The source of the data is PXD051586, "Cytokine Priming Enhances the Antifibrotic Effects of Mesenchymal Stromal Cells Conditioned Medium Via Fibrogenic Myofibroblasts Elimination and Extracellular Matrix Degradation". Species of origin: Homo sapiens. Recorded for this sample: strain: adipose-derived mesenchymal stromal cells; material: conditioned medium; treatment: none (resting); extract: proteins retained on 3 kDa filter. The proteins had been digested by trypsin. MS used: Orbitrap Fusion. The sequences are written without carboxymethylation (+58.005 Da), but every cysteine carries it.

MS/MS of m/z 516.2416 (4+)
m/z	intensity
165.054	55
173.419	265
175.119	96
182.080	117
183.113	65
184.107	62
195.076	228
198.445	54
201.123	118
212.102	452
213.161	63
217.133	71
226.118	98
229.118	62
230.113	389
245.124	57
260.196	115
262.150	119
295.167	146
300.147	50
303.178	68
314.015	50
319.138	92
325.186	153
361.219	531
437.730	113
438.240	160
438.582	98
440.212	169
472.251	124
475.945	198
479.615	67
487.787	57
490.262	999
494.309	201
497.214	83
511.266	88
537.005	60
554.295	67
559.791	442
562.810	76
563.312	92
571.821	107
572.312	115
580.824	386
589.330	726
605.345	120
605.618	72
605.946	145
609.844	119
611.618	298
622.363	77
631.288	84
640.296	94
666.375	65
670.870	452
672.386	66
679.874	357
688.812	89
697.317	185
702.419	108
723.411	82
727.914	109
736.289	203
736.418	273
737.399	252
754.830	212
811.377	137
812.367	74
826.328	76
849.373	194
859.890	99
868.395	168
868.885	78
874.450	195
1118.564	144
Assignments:
212.102  b2-18
559.791  y9^2
230.113  b2
611.618  y15^3
737.399  y6
754.830  y12^2
494.309  y4
874.450  y7
697.317  y11^2
440.212  int PNLD
868.395  y14^2
325.186  int PNL
1118.564  y9
811.377  y13^2
605.345  y5-17
260.196  y2
437.730  y7^2
859.890  y14-17^2
640.296  y10^2
688.812  y11-17^2
511.266  y8^2
631.288  y10-18^2
497.214  int PFHD
622.363  y5
303.178  y5-17^2
554.295  b5
Top candidate: TQPNLDNCPFHDQPHLK [confident, 99%]
Calculated monoisotopic mass: 2060.9374 Da; Matched intensity: 36%; Bonds covered: 13 of 16; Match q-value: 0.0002; Protein match: Cystatin-C (CST3, P01034); Location: 102-118; Protein's organism: Homo sapiens; Measured neutral mass: 2060.937 Da; Order taken from the database: T1-Q2, P14-H15, L16-K17